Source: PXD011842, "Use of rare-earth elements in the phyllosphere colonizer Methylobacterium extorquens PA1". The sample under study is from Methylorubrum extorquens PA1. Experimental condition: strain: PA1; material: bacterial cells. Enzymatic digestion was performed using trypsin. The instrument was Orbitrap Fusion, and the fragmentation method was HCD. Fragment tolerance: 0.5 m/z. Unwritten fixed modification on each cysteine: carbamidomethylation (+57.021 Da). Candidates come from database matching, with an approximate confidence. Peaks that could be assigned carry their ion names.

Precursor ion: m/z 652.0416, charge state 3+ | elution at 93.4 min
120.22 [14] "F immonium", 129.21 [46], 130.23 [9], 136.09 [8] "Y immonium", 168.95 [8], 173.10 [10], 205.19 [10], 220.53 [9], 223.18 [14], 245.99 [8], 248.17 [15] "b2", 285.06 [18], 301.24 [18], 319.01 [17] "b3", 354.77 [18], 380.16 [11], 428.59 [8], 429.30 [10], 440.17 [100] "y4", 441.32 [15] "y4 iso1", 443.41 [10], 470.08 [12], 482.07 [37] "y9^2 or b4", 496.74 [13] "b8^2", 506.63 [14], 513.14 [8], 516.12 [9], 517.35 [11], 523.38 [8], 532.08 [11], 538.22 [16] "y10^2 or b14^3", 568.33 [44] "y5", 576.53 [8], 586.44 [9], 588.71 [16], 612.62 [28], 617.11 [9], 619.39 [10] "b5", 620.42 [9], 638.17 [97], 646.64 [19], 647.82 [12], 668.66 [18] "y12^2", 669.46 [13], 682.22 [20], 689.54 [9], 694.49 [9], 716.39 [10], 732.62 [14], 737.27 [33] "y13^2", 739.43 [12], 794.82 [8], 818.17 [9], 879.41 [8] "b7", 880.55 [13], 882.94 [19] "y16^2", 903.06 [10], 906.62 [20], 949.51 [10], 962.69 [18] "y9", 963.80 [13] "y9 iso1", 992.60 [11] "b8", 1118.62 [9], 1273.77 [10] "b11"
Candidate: [Carbamyl]-FGAYHIFLPALLKPAPR
Confidence: 0.80
Observed mass: 1953.103 Da